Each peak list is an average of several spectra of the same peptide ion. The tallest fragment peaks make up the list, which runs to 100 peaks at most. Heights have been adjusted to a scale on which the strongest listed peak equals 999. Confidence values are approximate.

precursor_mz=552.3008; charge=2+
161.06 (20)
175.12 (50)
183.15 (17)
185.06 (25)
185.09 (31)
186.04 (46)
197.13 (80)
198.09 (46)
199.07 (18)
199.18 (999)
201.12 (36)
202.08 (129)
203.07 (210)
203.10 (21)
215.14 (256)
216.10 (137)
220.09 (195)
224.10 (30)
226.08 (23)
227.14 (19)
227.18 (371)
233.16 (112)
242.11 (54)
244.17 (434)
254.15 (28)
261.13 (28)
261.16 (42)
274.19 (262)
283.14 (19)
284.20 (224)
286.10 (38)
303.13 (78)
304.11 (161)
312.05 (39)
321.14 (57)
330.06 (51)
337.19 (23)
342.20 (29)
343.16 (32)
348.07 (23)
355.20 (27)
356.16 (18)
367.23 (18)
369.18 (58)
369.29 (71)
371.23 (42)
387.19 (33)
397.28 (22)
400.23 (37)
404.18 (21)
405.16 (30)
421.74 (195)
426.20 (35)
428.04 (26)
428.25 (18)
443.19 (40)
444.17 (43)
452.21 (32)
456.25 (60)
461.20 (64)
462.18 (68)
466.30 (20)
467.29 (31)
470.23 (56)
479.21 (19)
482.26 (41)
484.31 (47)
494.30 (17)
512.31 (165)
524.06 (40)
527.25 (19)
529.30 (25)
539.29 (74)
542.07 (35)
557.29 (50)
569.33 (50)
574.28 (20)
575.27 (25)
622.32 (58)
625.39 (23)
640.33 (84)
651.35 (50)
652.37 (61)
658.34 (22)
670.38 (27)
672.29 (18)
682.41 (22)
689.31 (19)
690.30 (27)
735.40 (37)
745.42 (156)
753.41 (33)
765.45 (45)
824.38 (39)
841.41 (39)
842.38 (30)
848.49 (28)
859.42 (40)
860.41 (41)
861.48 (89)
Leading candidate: IIGIDLGTTNS
Reliability: 0.99
PTMs: none
Intensity explained: 49%
Backbone bonds with an ion: 8 of 10
Organism: Escherichia coli
Ion assignments: 185.09 (TT-H2O internal) | 198.09 (TN-H2O internal) | 199.18 (a2) | 202.08 (y2-H2O) | 203.07 (y2-NH3) | 203.10 (TT internal) | 216.10 (TN internal) | 220.09 (y2) | 227.18 (b2) | 284.20 (b3) | 303.13 (y3-H2O) | 304.11 (y3-NH3) | 321.14 (y3) | 342.20 (IDL internal) | 369.29 (a4) | 387.19 (DLGT internal) | 397.28 (b4) | 404.18 (y4-H2O) | 405.16 (y4-NH3) | 461.20 (y5-H2O) | 462.18 (y5-NH3) | 479.21 (y5) | 484.31 (a5) | 494.30 (b5-H2O) | 512.31 (b5) | 574.28 (y6-H2O) | 575.27 (y6-NH3) | 625.39 (b6) | 682.41 (b7) | 689.31 (y7-H2O) | 690.30 (y7-NH3) | 765.45 (b8-H2O) | 859.42 (y9-H2O) | 860.41 (y9-NH3)

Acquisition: Sample: Escherichia coli. Fragmentation used: HCD.